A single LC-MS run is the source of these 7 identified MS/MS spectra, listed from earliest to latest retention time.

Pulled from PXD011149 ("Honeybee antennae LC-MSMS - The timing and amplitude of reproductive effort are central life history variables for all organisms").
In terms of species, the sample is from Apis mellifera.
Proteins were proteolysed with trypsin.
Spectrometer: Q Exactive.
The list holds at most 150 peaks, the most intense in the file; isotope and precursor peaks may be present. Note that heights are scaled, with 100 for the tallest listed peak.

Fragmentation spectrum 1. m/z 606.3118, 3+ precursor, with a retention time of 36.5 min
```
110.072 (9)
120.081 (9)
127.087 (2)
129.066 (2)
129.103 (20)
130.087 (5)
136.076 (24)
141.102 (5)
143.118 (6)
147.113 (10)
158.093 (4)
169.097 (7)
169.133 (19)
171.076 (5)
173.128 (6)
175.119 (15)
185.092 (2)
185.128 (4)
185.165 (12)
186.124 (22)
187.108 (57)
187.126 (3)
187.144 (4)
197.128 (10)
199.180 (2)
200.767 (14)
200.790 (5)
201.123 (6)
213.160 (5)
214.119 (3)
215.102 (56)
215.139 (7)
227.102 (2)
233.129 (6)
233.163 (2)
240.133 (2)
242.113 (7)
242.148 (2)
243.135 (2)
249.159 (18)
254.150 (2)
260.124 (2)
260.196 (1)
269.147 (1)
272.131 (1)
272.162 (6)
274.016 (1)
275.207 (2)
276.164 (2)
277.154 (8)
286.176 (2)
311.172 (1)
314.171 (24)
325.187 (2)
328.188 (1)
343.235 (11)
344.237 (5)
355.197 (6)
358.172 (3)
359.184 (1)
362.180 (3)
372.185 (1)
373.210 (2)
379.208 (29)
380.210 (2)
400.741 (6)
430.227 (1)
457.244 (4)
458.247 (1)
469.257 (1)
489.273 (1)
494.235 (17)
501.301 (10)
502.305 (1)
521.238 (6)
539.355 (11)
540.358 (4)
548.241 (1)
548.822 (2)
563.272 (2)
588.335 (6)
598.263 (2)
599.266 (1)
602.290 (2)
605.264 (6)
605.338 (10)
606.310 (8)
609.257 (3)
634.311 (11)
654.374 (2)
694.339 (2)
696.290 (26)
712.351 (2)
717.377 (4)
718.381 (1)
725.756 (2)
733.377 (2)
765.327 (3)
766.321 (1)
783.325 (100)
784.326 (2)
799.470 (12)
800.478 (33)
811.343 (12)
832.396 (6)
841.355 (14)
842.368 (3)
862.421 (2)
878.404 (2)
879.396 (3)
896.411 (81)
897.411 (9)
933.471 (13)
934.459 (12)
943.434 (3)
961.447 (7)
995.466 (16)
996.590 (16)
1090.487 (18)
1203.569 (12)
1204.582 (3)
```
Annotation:
m/z 147.113: y1 +K
m/z 275.207: y2 +K
m/z 501.301: y4 +PE
m/z 588.335: y5 +S
m/z 717.377: y6 +E
m/z 832.396: y7 +D
m/z 961.447: y8 +E
m/z 1090.487: y9 +E
m/z 1203.569: y10 +L
m/z 602.290: y10++
m/z 129.066: b2 +AG
m/z 242.148: b3 +I
m/z 430.227: b5 +TS
m/z 129.103: y1-H2O
m/z 130.087: y1-NH3
m/z 943.434: y8-H2O
m/z 325.187: b4-H2O
m/z 606.310: precursor+++
m/z 502.305: y4 isotope
m/z 718.381: y6 isotope
m/z 1204.582: y10 isotope
Candidate: AGITSALLEEDESPEKK
Probability: 0.90
Precursor neutral mass: 1815.914 Da
Likely also present: DVVLSSDDFGR [z=2] - y1 175.119, b2 215.102, b3 314.171, y3 379.208, y4 494.235, y5 609.257, y6 696.290, y7 783.325, y8 896.411

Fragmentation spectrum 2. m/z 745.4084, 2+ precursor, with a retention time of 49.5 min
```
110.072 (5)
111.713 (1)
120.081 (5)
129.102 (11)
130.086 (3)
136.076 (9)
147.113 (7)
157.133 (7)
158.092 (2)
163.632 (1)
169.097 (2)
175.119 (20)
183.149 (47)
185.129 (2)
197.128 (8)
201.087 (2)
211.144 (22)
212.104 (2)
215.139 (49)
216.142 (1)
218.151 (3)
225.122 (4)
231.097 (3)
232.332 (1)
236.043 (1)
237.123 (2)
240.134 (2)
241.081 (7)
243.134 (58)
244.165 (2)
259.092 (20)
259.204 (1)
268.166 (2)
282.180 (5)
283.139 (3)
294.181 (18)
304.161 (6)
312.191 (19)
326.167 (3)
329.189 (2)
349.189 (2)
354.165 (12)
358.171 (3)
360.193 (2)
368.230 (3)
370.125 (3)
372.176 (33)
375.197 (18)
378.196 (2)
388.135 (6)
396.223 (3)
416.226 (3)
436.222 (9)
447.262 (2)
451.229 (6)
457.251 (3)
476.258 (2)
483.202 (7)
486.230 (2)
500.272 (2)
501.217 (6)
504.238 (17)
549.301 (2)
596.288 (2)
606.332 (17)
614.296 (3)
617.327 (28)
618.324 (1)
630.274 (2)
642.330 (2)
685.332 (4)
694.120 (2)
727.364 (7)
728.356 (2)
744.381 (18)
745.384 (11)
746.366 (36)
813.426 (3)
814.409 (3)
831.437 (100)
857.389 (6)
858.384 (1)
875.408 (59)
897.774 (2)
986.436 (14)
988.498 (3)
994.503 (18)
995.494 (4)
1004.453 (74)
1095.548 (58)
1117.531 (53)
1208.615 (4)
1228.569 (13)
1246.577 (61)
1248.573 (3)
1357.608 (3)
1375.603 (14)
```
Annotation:
m/z 147.113: y1 +K
m/z 218.151: y2 +A
m/z 349.189: y3 +M
m/z 436.222: y4 +S
m/z 549.301: y5 +L
m/z 606.332: y6 +G
m/z 831.437: y8 +PQ
m/z 416.226: y8++
m/z 994.503: y9 +Y
m/z 1095.548: y10 +T
m/z 1208.615: y11 +I
m/z 185.129: b2 +LA
m/z 282.180: b3 +P
m/z 129.102: y1-H2O
m/z 130.086: y1-NH3
m/z 813.426: y8-H2O
m/z 814.409: y8-NH3
m/z 157.133: a2
m/z 283.139: int. PQG
m/z 294.181: int. PIT-H2O
m/z 312.191: int. PIT
m/z 396.223: int. PQGL
m/z 614.296: int. PQGLSM
m/z 136.076: imm. Y
Candidate: LAPITYPQGLSMAK
Probability: 0.99
Precursor neutral mass: 1488.802 Da
Likely also present: IEELEEEIEAER [z=2] - y1 175.119, b2 243.134, y2 304.161, b3 372.176, y3 375.197, y4 504.238, y5 617.327, y6 746.366, y7 875.408, y8 1004.453, y9 1117.531, y10 1246.577

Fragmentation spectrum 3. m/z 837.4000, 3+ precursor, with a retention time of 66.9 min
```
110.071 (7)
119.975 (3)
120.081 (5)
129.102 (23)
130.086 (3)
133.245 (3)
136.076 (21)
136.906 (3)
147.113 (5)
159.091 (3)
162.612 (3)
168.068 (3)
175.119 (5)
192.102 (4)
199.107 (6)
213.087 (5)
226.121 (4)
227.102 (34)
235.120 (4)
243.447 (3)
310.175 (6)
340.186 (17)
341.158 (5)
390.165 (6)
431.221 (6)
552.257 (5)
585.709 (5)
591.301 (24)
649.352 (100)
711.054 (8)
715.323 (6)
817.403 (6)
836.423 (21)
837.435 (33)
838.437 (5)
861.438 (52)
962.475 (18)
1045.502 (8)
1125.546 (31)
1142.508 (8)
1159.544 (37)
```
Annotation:
m/z 147.113: y1 +K
m/z 310.175: y2 +Y
m/z 649.352: y5 +PEL
m/z 861.438: y7 +PD
m/z 431.221: y7++
m/z 962.475: y8 +T
m/z 1125.546: y9 +Y
m/z 341.158: b3 +GPW
m/z 591.301: b5 +IH
m/z 817.403: b7 +PE
m/z 1045.502: b9 +ID
m/z 1159.544: b10 +N
m/z 129.102: y1-H2O
m/z 130.086: y1-NH3
m/z 1142.508: b10-NH3
m/z 199.107: int. TP
m/z 213.087: int. PD
m/z 227.102: int. PE
m/z 235.120: int. HP
m/z 340.186: int. PEI
m/z 390.165: int. PEY
m/z 715.323: int. PDPELY
m/z 110.071: imm. H
m/z 136.076: imm. Y
m/z 159.091: imm. W
Candidate: GPWIHPEIDNPEYTPDPELYK
Probability: 0.99
Precursor neutral mass: 2509.178 Da

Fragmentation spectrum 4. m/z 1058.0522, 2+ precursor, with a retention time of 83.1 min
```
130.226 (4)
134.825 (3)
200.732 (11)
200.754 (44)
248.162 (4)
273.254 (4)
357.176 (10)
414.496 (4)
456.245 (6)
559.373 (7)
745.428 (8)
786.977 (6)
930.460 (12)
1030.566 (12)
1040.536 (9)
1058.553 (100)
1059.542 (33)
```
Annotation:
m/z 248.162: y2 +TK
m/z 559.373: y5 +VVI
m/z 1030.566: y10
m/z 357.176: b3 +LEN
m/z 456.245: b4 +V
Candidate: LENVQLC(cam)DLGEVGEVVITK
Probability: 0.90
Precursor neutral mass: 2114.090 Da

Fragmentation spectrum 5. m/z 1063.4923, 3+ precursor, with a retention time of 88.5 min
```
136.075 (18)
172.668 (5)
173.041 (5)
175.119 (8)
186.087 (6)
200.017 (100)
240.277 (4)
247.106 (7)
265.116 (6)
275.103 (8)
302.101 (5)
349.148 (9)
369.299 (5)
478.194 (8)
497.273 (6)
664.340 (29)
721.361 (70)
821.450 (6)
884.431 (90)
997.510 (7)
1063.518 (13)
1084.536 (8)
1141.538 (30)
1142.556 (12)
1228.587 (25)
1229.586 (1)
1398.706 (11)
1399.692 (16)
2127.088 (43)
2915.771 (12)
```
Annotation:
m/z 175.119: y1 +R
m/z 664.340: y6
m/z 721.361: y7 +G
m/z 884.431: y8 +Y
m/z 997.510: y9 +I
m/z 1084.536: y10 +S
m/z 1228.587: y12 +SG
m/z 1398.706: y14 +GL
m/z 478.194: b4
m/z 275.103: b2-H2O
m/z 265.116: a2
m/z 186.087: int. GQ
m/z 349.148: int. YGQ
m/z 136.075: imm. Y
m/z 1229.586: y12 isotope
Candidate: EYGQPGGYGGSGPYGSYLGLSGSIYGPGTAYR
Probability: 0.90
Precursor neutral mass: 3187.455 Da

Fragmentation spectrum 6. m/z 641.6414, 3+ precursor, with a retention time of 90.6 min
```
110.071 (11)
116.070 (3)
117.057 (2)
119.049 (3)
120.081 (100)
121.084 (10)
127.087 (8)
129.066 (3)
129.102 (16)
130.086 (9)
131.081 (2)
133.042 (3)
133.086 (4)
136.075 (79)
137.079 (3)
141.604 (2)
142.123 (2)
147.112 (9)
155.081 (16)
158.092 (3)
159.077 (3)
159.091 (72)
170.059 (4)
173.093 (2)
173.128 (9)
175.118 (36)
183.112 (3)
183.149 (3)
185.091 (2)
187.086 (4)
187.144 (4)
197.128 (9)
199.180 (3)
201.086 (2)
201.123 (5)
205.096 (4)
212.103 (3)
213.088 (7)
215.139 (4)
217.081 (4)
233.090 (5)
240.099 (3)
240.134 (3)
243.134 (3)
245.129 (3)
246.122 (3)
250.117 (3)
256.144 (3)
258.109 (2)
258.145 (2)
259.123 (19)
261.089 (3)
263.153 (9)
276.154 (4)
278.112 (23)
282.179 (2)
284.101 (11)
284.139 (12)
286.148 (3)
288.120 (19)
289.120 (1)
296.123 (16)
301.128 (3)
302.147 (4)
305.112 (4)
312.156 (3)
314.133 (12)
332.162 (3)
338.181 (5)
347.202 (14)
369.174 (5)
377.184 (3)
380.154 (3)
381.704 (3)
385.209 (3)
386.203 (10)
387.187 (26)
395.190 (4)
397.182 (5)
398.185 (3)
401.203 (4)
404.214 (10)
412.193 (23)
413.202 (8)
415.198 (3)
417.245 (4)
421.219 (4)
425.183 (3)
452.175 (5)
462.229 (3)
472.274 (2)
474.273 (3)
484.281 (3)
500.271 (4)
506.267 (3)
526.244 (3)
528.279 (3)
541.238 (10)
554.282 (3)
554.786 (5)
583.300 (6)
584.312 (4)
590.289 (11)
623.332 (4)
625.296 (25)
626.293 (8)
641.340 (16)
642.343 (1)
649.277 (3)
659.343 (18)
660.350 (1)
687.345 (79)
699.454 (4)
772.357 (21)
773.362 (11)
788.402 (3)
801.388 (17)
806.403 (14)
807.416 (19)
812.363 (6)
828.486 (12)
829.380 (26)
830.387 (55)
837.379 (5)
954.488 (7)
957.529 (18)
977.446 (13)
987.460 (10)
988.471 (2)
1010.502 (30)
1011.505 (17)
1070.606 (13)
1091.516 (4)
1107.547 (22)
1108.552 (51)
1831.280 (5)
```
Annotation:
m/z 147.112: y1 +K
m/z 276.154: y2 +E
m/z 404.214: y3 +Q
m/z 590.289: y4 +W
m/z 687.345: y5 +P
m/z 801.388: y6 +N
m/z 401.203: y6++
m/z 987.460: y7 +W
m/z 278.112: b2 +YN
m/z 425.183: b3 +F
m/z 837.379: b7
m/z 129.102: y1-H2O
m/z 130.086: y1-NH3
m/z 258.145: y2-H2O
m/z 386.203: y3-H2O
m/z 387.187: y3-NH3
m/z 261.089: b2-NH3
m/z 250.117: a2
m/z 397.182: a3
m/z 296.123: int. PDT-H2O
m/z 314.133: int. PDT
m/z 413.202: int. PDTV
m/z 526.244: int. NPWQ
m/z 541.238: int. PWQE
m/z 120.081: imm. F
m/z 136.075: imm. Y
m/z 159.091: imm. W
m/z 121.084: imm. F isotope
m/z 137.079: imm. Y isotope
m/z 988.471: y7 isotope
Candidate: YNFPDTVVWNPWQEK
Probability: 0.99
Precursor neutral mass: 1921.902 Da
Likely also present: ISEAVITVPGFFNQIER [z=3] - y1 175.118, b2 201.123, y3 417.245, b5 500.271, y5 659.343, y8 1010.502

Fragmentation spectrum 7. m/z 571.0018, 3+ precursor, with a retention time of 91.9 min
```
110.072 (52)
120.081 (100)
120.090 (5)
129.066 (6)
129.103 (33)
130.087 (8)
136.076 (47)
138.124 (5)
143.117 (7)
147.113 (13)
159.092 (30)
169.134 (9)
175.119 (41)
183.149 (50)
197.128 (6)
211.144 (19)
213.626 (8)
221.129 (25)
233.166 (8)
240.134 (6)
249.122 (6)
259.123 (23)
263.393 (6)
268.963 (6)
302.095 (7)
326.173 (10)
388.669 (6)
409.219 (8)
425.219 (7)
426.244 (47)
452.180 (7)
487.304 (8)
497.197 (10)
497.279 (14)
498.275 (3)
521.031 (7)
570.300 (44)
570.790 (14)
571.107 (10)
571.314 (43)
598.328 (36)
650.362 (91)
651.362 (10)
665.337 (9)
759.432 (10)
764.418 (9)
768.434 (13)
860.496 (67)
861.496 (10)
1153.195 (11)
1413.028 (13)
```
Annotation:
m/z 175.119: y1 +R
m/z 426.244: y4 +PPG
m/z 213.626: y4++
m/z 497.279: y5 +A
m/z 598.328: y6 +T
m/z 768.434: y8 +GI
m/z 759.432: b7
m/z 409.219: y4-NH3
m/z 120.081: imm. F
Candidate: TKPVVSFIAGITAPPGR
Probability: 0.90
Precursor neutral mass: 1709.984 Da